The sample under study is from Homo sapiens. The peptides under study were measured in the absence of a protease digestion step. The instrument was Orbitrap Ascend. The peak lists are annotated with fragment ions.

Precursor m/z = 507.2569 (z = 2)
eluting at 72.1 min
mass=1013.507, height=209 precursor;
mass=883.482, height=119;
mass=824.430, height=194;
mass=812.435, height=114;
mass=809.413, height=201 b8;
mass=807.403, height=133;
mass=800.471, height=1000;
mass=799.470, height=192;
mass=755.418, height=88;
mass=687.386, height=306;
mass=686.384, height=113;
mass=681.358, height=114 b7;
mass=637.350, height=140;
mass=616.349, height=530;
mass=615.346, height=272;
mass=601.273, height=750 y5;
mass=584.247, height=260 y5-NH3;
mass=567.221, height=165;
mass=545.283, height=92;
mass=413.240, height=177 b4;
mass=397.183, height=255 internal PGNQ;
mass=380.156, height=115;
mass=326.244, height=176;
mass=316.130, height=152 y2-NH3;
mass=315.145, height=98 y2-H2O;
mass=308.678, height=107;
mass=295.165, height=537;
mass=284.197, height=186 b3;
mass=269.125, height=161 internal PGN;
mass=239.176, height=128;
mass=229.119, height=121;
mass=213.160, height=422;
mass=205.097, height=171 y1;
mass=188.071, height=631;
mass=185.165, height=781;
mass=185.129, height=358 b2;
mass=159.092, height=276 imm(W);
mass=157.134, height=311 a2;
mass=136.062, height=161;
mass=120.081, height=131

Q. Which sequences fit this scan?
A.
- IAVEPGNQW - 99%

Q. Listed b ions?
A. b2, b3, b4, b7 and b8.